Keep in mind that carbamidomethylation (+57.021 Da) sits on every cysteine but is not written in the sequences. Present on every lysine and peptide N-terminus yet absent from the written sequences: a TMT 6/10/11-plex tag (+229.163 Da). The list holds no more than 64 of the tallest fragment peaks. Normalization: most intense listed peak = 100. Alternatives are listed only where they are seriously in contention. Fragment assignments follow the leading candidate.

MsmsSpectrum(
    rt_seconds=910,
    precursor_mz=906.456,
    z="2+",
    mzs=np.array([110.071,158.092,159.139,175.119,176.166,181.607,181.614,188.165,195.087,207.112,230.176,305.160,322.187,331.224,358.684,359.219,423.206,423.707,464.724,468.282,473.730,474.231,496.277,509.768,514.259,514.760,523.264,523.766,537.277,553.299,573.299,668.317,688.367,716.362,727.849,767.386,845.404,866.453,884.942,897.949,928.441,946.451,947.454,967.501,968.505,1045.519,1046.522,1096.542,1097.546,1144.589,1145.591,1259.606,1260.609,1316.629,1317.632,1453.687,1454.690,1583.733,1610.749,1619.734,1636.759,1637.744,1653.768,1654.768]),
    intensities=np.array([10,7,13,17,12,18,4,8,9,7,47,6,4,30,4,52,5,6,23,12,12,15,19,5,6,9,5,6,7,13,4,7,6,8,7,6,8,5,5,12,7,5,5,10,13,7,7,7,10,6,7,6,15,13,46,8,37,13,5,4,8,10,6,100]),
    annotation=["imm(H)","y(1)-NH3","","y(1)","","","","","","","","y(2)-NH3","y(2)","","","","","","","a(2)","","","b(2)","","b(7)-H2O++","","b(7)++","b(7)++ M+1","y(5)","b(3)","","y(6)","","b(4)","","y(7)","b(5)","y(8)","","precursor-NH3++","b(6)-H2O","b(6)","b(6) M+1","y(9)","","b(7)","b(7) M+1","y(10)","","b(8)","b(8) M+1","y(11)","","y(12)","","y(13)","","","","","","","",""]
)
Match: EHGYETVVMGASFR 0.99
Molecular formula: C77[13C]4H123N20[15N]O24S
Intensity explained: 30%
Bonds covered: 11 of 13
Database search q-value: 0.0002
From protein: Transaldolase B (talB, P0A871)
Position in protein: 215-228
Protein's organism: Escherichia coli
Precursor neutral mass: 1810.897 Da

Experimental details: This sample is of Escherichia coli origin. The study tests how a high-abundance recombinant protein (BSA) interferes with quantification of E. coli host cell proteins in TMT-multiplexed carrier-proteome experiments. It compares MS2 and MS3 (SPS with real-time search) acquisition methods and introduces an interference detection channel to flag co-isolation and co-fragmentation. Enzymatic digestion was performed using trypsin. Setup: Orbitrap Fusion, HCD.